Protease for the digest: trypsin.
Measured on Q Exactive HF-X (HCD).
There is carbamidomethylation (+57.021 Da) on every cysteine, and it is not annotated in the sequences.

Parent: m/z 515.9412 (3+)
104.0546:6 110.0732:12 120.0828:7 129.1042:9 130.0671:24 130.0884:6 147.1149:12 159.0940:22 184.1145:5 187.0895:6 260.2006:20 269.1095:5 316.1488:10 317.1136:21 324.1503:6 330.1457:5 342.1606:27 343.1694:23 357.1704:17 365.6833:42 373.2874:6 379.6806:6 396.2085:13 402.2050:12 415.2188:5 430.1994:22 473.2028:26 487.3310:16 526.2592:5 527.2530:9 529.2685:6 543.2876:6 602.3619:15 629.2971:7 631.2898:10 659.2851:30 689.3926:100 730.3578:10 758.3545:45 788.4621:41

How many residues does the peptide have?
Number of residues: 13.

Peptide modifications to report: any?
Negative.

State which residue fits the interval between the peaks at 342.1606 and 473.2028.
The difference is 131.0422, which corresponds to methionine (M), residue mass 131.0405.

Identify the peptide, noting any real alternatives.
GFHMWVVSDNLLK, 99%

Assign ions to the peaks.
147.1149 [y1]; 260.2006 [y2]; 373.2874 [y3]; 487.3310 [y4]; 602.3619 [y5]; 689.3926 [y6]; 788.4621 [y7]; 342.1606 [b3]; 473.2028 [b4]; 659.2851 [b5]; 330.1457 [b5^2]; 758.3545 [b6]; 379.6806 [b6^2]; 129.1042 [y1-18]; 130.0884 [y1-17]; 187.0895 [b2-18]; 324.1503 [b3-18]; 631.2898 [a5]; 730.3578 [a6]; 269.1095 [internal HM]; 317.1136 [internal SDN]; 430.1994 [internal SDNL]; 104.0546 [imm M]; 110.0732 [imm H]; 120.0828 [imm F]; 159.0940 [imm W]